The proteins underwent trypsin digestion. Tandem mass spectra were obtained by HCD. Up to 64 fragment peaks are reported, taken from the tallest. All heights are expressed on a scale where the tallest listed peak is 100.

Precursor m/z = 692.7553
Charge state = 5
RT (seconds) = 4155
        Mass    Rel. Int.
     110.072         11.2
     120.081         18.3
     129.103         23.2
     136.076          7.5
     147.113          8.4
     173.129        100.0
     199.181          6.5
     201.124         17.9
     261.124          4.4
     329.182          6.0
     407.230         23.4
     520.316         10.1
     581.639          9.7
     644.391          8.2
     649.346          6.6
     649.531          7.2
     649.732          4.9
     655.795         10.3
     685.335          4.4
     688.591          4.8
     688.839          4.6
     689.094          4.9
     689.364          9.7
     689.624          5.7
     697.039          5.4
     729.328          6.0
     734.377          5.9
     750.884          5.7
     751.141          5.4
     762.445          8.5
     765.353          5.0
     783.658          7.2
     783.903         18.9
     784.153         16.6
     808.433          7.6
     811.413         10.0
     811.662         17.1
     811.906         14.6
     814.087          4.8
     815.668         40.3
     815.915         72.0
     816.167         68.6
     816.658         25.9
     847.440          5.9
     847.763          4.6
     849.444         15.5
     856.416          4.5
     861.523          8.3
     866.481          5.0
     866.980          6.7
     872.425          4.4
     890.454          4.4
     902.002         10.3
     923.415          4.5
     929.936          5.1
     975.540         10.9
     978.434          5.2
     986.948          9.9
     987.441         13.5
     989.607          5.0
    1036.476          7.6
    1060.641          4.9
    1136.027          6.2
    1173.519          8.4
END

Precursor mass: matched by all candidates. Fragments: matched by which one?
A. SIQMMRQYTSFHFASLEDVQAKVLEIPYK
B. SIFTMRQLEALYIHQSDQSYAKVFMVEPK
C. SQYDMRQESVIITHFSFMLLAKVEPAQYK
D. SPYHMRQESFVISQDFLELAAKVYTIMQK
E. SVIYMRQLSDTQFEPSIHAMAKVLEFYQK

Answer: A
Matched b and y ion counts: 14 for A, 3 for B, 1 for C, 1 for D and 1 for E.

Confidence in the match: 0.99
Fragment annotation: 110.072: H immonium; 120.081: F immonium; 129.103: y1-H2O; 136.076: Y immonium; 147.113: y1; 173.129: a2; 201.124: b2; 329.182: b3; 407.230: y3; 520.316: y4; 644.391: y11^2+; 649.346: y5; 762.445: y6; 861.523: y7; 866.481: y15^2+; 866.980: y15^2+ isotope; 902.002: y16^2+; 975.540: y17^2+; 989.607: y8; 1060.641: y9